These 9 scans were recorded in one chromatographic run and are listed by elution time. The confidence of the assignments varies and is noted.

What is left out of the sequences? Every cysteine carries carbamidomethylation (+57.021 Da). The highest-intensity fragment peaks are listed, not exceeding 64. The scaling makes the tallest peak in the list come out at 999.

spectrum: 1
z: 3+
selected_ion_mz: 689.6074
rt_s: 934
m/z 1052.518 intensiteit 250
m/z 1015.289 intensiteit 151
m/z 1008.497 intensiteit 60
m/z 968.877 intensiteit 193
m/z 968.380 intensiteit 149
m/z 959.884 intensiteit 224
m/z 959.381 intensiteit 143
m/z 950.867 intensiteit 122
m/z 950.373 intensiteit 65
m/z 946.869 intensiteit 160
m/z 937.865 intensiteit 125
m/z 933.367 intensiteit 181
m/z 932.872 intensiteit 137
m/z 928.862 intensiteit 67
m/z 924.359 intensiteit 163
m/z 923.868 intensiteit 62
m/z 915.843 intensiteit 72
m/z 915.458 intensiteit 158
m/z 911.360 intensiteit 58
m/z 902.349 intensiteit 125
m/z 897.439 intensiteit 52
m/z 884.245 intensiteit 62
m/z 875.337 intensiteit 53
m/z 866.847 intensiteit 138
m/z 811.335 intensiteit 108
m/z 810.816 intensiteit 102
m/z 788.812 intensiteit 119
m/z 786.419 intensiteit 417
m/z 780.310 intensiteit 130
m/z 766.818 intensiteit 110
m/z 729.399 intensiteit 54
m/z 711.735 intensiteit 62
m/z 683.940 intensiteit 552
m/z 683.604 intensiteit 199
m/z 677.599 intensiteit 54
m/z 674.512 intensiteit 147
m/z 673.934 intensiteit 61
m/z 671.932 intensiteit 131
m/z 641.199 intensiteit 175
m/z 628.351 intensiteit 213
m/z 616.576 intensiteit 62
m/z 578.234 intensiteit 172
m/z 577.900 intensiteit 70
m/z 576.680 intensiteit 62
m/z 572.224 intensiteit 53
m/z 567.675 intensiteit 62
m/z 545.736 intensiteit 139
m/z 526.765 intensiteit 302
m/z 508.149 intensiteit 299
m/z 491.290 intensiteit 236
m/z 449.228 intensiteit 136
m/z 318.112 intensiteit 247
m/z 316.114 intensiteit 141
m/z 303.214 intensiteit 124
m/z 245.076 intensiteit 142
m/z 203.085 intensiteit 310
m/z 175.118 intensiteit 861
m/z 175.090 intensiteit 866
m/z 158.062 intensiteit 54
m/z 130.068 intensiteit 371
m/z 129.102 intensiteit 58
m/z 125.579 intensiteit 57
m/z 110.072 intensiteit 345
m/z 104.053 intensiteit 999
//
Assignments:
104.05 → imm M
110.07 → imm H
175.09 → a2
175.12 → y1
203.09 → b2
245.08 → internal DE
303.21 → y2
316.11 → internal ADE
318.11 → b3
449.23 → y8-18^2+
491.29 → y4
526.77 → y9^2+
567.68 → b11-18^2+
576.68 → b11^2+
628.35 → y5
641.20 → b12^2+
683.60 → prec-18^3+
683.94 → prec-17^3+
729.40 → y6
786.42 → y7
866.85 → y16-17^2+
897.44 → y8-18
915.46 → y8
923.87 → y17-18^2+
924.36 → y17-17^2+
932.87 → y17^2+
933.37 → y17^2+ isotope
959.38 → y18-18^2+
959.88 → y18-17^2+
968.38 → y18^2+
968.88 → y18^2+ isotope
1015.29 → b10
1052.52 → y9
Candidate: MADEAGSEADHEGTHSTKR and a calcium ion in place of two protons (+37.947 Da), position not fixed by the fragments
Match probability: 90%

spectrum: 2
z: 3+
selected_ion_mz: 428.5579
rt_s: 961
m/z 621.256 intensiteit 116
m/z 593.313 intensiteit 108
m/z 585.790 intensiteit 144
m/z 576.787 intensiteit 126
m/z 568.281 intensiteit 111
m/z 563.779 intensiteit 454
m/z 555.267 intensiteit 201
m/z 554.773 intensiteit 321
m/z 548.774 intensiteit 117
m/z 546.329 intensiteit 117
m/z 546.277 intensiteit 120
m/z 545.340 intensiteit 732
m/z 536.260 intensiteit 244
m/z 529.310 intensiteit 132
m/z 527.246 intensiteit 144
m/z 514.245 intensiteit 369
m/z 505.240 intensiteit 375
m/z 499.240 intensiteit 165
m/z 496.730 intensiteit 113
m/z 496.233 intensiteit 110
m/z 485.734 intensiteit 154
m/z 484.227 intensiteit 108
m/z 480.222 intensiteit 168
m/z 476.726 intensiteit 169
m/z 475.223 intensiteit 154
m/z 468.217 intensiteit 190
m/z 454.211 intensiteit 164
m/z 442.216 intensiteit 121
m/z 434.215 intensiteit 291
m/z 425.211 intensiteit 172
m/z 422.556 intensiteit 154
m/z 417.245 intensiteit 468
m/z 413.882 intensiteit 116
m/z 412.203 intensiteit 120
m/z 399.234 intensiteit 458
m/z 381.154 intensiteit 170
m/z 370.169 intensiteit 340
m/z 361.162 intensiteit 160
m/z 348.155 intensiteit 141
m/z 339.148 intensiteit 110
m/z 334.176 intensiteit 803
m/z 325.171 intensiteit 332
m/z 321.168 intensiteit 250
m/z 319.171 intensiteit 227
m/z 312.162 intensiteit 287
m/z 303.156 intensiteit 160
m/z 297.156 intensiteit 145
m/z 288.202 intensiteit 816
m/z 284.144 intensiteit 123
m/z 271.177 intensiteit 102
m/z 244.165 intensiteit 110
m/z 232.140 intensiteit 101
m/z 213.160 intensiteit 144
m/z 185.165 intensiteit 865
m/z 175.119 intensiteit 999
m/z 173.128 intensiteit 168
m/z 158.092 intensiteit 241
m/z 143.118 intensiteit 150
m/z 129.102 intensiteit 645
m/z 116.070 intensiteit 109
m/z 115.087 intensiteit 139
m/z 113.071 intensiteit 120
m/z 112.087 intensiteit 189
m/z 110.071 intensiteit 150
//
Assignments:
112.09 → imm R-17
158.09 → y1-17
175.12 → y1
185.17 → a2
213.16 → b2
271.18 → y2-17
288.20 → y2
361.16 → b7-18^2+
370.17 → b7^2+
399.23 → y3-18
417.25 → y3
422.56 → prec-18^3+
425.21 → b8-18^2+
434.22 → b8^2+
442.22 → y7^2+
476.73 → y8-18^2+
485.73 → y8^2+
536.26 → y9^2+
545.34 → y4
546.28 → b10-18^2+
576.79 → y10-18^2+
585.79 → y10^2+
Candidate: LVTSKGDKELR, carrying a calcium ion in place of two protons (+37.947 Da) at an undetermined site
Match probability: 90%

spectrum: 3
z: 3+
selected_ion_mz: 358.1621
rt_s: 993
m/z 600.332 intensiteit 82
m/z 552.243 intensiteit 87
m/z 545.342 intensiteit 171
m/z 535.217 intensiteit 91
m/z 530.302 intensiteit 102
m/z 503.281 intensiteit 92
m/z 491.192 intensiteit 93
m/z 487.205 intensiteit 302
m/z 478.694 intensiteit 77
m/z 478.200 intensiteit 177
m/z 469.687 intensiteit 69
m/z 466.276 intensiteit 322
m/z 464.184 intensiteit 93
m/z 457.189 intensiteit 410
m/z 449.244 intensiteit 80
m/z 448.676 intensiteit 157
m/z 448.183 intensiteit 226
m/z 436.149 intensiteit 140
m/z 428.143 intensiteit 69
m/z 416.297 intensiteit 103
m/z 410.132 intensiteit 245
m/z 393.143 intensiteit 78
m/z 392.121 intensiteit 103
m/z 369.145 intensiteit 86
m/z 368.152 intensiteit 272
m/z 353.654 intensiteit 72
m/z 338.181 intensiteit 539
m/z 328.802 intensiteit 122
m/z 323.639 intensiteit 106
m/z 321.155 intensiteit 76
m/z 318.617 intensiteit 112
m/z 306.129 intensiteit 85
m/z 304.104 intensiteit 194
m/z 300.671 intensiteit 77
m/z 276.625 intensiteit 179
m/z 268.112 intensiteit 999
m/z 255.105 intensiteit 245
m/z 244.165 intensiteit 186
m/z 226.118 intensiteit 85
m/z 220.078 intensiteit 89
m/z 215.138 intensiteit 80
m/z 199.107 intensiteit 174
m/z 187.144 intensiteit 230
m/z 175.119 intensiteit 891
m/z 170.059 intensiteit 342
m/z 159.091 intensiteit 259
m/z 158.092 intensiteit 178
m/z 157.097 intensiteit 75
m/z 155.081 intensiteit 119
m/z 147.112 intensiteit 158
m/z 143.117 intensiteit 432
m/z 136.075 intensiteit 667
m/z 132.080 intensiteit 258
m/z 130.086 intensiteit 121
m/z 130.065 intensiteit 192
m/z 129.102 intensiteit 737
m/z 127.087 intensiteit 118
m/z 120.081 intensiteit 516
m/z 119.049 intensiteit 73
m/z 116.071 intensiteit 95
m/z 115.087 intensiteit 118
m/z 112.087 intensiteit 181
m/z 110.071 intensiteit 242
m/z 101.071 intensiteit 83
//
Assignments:
112.09 → imm R-17
129.10 → a2
136.08 → imm Y
157.10 → b2
158.09 → y1-17
175.12 → y1
306.13 → y7^3+
321.16 → y2-17
338.18 → y2
368.15 → b7^2+
466.28 → y3
478.20 → y8-18^2+
478.69 → y8-17^2+
487.21 → y8^2+
Candidate: VGPEADKYR, carrying a calcium ion in place of two protons (+37.947 Da) at an undetermined site
Match probability: 90%

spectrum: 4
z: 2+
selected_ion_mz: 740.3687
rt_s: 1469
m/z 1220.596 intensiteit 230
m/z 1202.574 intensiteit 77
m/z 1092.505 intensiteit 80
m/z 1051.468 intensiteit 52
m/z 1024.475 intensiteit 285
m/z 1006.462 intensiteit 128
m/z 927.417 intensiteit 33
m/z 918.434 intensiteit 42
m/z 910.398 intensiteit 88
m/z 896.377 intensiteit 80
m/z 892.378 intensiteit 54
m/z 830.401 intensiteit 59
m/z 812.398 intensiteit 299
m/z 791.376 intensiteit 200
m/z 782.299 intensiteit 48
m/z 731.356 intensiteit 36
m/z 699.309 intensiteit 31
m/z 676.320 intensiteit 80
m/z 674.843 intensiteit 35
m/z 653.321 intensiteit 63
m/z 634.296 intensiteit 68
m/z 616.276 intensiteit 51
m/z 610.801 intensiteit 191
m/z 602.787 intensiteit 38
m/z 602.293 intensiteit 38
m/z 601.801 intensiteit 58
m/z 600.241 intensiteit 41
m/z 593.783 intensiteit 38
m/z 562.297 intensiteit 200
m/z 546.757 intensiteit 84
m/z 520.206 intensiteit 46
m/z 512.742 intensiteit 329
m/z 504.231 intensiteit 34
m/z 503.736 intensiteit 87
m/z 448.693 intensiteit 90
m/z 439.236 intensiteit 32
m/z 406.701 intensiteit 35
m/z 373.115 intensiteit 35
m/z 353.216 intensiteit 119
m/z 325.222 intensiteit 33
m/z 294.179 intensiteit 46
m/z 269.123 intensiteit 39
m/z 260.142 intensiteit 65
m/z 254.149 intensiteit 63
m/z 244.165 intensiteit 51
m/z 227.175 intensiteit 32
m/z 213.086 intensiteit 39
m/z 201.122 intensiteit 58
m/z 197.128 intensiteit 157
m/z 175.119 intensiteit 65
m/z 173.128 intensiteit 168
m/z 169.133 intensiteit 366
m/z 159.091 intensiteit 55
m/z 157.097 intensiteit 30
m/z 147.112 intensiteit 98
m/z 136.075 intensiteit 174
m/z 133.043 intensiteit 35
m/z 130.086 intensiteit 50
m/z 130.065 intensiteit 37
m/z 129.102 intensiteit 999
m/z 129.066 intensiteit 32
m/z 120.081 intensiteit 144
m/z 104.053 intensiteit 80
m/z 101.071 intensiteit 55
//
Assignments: -
Candidate: none found

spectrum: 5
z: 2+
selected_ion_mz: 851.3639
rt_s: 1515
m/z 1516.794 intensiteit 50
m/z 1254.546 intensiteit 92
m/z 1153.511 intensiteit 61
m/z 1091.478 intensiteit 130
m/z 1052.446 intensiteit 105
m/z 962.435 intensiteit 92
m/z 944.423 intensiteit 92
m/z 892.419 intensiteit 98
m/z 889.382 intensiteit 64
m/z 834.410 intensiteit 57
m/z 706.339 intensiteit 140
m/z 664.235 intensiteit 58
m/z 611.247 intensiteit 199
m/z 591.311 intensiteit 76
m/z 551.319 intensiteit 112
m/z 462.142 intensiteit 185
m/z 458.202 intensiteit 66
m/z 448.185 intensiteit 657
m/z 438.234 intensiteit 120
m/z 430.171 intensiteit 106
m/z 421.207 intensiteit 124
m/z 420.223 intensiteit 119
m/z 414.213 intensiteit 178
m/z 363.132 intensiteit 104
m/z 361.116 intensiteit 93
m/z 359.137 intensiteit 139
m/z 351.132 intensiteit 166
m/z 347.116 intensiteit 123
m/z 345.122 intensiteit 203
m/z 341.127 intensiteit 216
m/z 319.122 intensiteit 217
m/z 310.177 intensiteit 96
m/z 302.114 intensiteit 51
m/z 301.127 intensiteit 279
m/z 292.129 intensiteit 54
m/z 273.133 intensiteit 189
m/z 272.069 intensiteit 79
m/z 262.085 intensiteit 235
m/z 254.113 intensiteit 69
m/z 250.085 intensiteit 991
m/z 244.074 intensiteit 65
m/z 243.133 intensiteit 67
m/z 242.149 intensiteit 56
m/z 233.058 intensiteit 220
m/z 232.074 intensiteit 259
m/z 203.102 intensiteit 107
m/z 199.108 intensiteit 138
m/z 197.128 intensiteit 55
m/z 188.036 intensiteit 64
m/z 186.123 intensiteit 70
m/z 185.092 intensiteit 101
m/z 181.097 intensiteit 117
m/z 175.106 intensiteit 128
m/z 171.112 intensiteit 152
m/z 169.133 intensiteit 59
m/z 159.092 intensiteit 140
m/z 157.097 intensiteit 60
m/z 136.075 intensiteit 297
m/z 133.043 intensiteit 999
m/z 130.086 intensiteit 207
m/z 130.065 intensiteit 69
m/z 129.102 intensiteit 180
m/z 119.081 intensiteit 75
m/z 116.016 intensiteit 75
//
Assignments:
133.04 → imm C(cam)
136.08 → imm Y
159.09 → imm W
175.11 → a2
185.09 → b2-18
203.10 → b2
232.07 → y2-18
250.09 → y2
341.13 → internal PTC-18
345.12 → b3-18
351.13 → y3
359.14 → internal PTC
363.13 → b3
430.17 → y4-18
448.19 → y4
462.14 → internal CWD
611.25 → y5
664.24 → b5
944.42 → b8-18
962.44 → b8
1091.48 → b9
1153.51 → y10
1254.55 → b10
Candidate: TTCWDGKLEYPTCA
Match probability: 99%
Precursor error: -2.5 ppm
Bonds covered: 9 of 13
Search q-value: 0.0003

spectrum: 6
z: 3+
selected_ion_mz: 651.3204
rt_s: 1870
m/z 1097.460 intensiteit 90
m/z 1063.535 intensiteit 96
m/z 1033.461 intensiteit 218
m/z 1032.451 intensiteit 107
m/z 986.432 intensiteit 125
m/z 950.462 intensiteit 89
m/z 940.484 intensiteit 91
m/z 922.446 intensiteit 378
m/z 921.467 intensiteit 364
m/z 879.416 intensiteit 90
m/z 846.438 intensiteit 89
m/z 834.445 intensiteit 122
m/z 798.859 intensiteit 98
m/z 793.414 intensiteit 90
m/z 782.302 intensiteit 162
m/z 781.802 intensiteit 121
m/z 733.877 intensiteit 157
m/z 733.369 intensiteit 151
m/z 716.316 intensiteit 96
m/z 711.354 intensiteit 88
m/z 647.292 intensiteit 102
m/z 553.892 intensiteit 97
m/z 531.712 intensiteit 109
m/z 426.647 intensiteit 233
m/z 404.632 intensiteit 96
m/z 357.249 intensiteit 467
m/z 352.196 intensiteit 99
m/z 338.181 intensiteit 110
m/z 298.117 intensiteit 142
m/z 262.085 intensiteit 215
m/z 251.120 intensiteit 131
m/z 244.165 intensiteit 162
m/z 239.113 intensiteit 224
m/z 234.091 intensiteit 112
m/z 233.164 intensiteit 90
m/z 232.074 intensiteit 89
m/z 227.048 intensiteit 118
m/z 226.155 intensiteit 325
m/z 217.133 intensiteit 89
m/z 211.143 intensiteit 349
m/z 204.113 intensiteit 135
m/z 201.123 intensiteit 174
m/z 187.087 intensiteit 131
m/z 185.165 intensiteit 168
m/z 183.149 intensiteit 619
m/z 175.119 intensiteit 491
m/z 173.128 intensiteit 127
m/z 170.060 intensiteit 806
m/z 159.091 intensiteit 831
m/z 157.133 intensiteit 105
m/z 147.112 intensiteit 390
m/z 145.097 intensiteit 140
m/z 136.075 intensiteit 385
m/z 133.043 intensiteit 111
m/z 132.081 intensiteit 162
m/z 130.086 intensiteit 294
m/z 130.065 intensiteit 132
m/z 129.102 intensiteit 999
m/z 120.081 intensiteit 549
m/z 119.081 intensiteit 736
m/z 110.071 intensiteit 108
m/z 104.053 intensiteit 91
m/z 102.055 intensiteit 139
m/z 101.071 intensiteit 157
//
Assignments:
120.08 → imm F
129.10 → y1-18
130.09 → y1-17
133.04 → imm C(cam)
147.11 → y1
234.09 → a2
262.09 → b2
357.25 → y3
426.65 → b7^2+
531.71 → b9^2+
733.37 → y13^2+
733.88 → y13^2+ isotope
Candidate: TCPKPDDLPFSTVVPLK with a calcium ion in place of two protons (+37.947 Da) (unlocalised)
Match probability: 40%

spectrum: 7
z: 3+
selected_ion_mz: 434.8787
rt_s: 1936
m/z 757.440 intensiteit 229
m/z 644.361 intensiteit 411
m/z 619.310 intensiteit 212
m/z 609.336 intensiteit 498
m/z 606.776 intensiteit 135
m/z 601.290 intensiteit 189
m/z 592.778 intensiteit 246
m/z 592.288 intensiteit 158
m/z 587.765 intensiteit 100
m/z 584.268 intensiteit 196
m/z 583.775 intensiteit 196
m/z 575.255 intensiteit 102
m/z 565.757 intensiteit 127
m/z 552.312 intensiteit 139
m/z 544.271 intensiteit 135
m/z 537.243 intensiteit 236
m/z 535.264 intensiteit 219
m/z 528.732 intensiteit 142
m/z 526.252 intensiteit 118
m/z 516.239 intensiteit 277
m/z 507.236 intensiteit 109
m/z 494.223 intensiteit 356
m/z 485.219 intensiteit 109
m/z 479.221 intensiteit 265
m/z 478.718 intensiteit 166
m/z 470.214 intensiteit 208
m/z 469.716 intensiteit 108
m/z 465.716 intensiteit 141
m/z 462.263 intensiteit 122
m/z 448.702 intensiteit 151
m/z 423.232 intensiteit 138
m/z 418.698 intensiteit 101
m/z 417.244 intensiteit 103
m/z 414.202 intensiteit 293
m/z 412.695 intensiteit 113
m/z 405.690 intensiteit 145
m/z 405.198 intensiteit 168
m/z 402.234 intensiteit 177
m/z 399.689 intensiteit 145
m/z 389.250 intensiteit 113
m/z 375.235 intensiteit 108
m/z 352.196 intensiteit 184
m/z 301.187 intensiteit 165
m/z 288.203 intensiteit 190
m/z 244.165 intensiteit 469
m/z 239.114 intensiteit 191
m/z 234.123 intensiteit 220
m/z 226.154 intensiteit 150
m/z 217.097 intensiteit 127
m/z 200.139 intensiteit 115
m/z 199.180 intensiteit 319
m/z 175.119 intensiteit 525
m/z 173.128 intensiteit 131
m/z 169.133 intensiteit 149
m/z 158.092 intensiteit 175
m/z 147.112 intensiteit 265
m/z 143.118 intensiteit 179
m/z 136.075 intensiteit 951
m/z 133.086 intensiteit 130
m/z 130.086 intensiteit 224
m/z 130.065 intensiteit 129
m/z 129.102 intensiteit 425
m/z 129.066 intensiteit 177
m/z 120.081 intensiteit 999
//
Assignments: -
Candidate: none found

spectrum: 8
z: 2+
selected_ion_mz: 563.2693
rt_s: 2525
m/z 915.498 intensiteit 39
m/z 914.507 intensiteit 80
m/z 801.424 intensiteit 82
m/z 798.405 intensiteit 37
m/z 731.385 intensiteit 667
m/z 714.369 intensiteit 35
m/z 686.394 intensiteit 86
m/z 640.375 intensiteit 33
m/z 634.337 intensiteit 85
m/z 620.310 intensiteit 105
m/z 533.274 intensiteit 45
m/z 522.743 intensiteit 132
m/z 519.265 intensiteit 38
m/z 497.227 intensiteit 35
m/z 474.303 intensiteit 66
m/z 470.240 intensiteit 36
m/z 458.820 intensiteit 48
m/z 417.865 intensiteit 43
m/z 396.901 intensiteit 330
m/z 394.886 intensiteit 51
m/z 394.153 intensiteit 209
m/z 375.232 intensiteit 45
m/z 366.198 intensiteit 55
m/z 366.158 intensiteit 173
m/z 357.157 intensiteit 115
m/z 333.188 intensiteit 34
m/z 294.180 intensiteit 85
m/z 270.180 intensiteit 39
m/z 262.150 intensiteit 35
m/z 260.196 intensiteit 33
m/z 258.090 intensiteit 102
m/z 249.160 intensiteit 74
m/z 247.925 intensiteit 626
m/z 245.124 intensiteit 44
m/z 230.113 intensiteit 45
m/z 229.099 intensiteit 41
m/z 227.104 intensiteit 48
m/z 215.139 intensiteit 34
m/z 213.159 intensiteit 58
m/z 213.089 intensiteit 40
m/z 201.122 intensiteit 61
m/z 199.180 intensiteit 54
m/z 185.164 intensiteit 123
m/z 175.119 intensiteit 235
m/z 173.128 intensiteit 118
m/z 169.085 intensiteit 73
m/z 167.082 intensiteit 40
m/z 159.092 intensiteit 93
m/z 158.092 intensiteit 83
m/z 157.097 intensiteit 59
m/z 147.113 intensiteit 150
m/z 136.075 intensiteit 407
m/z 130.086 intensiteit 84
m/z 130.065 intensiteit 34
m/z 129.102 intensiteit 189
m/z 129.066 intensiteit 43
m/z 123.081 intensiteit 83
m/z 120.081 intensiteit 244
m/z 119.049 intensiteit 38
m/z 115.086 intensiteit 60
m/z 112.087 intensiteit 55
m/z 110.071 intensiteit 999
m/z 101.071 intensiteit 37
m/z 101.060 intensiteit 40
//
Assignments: -
Candidate: unknown

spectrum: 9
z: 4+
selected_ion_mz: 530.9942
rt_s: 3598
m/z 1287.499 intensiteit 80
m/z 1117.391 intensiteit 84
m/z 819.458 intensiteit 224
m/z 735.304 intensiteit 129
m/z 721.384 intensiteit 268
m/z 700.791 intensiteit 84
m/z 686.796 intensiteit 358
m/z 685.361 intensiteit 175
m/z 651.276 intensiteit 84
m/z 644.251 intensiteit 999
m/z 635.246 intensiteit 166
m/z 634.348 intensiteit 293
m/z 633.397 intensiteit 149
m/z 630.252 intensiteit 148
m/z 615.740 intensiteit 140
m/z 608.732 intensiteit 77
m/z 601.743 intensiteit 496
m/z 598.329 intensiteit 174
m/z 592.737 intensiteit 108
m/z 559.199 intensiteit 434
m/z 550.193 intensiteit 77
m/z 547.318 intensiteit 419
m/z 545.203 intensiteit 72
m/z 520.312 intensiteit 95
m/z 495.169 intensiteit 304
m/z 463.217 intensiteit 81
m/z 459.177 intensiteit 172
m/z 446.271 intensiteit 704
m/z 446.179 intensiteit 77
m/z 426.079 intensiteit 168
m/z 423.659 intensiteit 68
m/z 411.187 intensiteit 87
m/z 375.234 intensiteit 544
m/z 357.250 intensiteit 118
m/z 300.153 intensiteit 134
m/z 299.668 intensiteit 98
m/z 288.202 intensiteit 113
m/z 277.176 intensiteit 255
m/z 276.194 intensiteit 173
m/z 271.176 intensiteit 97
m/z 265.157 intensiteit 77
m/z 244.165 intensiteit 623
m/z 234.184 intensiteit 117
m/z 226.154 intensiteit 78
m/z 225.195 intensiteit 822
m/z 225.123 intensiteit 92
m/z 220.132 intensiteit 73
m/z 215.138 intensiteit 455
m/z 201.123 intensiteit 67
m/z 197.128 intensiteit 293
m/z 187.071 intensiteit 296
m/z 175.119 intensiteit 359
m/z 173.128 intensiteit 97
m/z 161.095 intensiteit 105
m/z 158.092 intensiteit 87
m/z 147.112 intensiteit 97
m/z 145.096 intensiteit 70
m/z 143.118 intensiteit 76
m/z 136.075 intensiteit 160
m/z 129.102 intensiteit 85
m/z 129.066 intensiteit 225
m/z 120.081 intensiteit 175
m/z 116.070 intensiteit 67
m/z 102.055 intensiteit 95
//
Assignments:
120.08 → imm F
129.07 → b2
158.09 → y1-17
175.12 → y1
265.16 → y5-18^2+
271.18 → y2-17
288.20 → y2
375.23 → y3
446.27 → y4
547.32 → y5
634.35 → y6
721.38 → y7
1117.39 → b11
1287.50 → b13
Candidate: AGAFCLSEDAGLGISSTASLR with a calcium ion in place of two protons (+37.947 Da); the site is not settled
Match probability: 90%

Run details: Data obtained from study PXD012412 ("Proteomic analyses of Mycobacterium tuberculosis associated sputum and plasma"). The study covers Mycobacterium tuberculosis and Homo sapiens. Proteins digested by filter-aided sample preparation (FASP) with trypsin; shotgun LC-MS/MS on an Ultimate 3000 nano-LC coupled to a Q Exactive mass spectrometer, data-dependent acquisition. Experimental condition: material: blood plasma; extract: FASP tryptic digest. Protease: trypsin. Acquisition: HCD on Q Exactive.